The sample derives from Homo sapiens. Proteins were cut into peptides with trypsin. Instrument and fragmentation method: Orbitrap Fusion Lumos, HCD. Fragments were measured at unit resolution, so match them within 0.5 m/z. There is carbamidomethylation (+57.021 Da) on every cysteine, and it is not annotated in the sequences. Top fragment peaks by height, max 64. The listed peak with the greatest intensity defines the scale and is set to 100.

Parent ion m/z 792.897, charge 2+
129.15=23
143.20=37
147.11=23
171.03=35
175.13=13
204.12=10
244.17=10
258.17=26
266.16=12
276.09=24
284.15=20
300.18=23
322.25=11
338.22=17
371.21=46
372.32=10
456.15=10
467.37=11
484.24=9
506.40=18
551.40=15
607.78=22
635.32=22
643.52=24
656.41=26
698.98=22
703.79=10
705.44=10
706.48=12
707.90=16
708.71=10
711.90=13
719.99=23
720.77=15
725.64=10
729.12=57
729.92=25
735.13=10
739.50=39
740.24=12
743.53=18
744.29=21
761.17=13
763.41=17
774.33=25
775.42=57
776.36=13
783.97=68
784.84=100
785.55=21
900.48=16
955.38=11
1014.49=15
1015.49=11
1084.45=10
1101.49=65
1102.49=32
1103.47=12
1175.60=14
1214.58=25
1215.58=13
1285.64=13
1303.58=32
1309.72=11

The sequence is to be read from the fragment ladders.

The precursor at m/z 792.897, charge 2+, has a neutral mass of 1583.779 Da.

y ions: C-terminus first, starting mass water plus a proton (19.018):
y1 147.11: +128.09 = K/Q
y2 276.09: +128.98 = E
y(n) 635.32: +359.23 = an unread stretch
y(n) 763.41: +128.09 = K/Q
y(n) 900.48: +137.07 = H
y(n) 1014.49: +114.01 = N
y(n) 1101.49: +87.00 = S
y(n) 1214.58: +113.09 = L/I
y(n) 1285.64: +71.06 = A
Delta (MH+ - last y): 299.15 = perhaps L/I + W (order unknown)

Reading from the N-terminal end, the b series starts at a proton (1.007):
b2 171.03: +170.02 = perhaps A + V, or G + L/I (order unknown)
b3 300.18: +129.15 = E
b4 371.21: +71.03 = A
b5 484.24: +113.03 = L/I
b(n) 1309.72: +825.48 = an unread stretch
How far from the last b ion to MH+ minus water? 257.06 = perhaps A + W, or C(+57.02) + P, or E + K/Q, or R + T (order unknown)

What the steps support is [170.02 Da]EALSNH(K/Q)[359.23 Da]E(K/Q); they leave the rest open. L = Leu or Ile.

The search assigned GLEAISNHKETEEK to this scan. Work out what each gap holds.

GL weighs 170.106, for the gap of 170.02.
ETE weighs 359.133, for the gap of 359.23.
Calculated mass 1583.779 Da; observed 1583.779 Da.

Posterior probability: 99%
Matched peaks: [(129.15, "y1-H2O"), (143.20, "a2"), (147.11, "y1"), (171.03, "b2"), (258.17, "y2-H2O"), (276.09, "y2"), (300.18, "b3"), (371.21, "b4"), (372.32, "b4 isotope"), (484.24, "b5"), (551.40, "y9^2"), (607.78, "y10^2"), (635.32, "y5"), (643.52, "y11^2"), (707.90, "y12^2"), (719.99, "b13^2"), (763.41, "y6"), (783.97, "p-H2O^2"), (784.84, "p-NH3^2"), (900.48, "y7"), (1014.49, "y8"), (1015.49, "y8 isotope"), (1084.45, "y9-NH3"), (1101.49, "y9"), (1102.49, "y9 isotope"), (1214.58, "y10"), (1215.58, "y10 isotope"), (1285.64, "y11"), (1309.72, "b12")]